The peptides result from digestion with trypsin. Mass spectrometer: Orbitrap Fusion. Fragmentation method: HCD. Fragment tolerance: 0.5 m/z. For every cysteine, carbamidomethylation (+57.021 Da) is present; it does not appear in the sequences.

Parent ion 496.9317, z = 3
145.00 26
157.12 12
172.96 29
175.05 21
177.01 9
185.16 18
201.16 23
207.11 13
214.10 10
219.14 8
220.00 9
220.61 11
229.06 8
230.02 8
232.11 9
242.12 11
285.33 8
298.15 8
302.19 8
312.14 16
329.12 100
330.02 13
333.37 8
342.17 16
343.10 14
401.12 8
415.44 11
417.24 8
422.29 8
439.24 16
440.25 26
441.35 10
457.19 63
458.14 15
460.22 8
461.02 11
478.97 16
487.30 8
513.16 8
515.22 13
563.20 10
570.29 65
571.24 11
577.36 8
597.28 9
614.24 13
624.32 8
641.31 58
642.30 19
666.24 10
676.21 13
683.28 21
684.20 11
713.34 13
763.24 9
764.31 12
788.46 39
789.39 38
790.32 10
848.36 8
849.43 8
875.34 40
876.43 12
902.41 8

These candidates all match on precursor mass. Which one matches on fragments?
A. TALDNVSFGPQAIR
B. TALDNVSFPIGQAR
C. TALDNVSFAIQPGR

C

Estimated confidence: 0.99
Interpreted peaks: y1 at 175.05 | y2 at 232.11 | y3 at 329.12 | y4 at 457.19 | y4²⁺ at 229.06 | y5 at 570.29 | y6 at 641.31 | y7 at 788.46 | y8 at 875.34 | b2 at 172.96 | b4 at 401.12 | b5 at 515.22 | b6 at 614.24 | b8 at 848.36 | b9²⁺ at 460.22 | y2-H2O at 214.10 | y3-NH3 at 312.14 | y6-NH3 at 624.32 | b7-H2O at 683.28 | a2 at 145.00 | y4 M+1 at 458.14 | y5 M+1 at 571.24 | y6 M+1 at 642.30 | b7-H2O M+1 at 684.20 | y8 M+1 at 876.43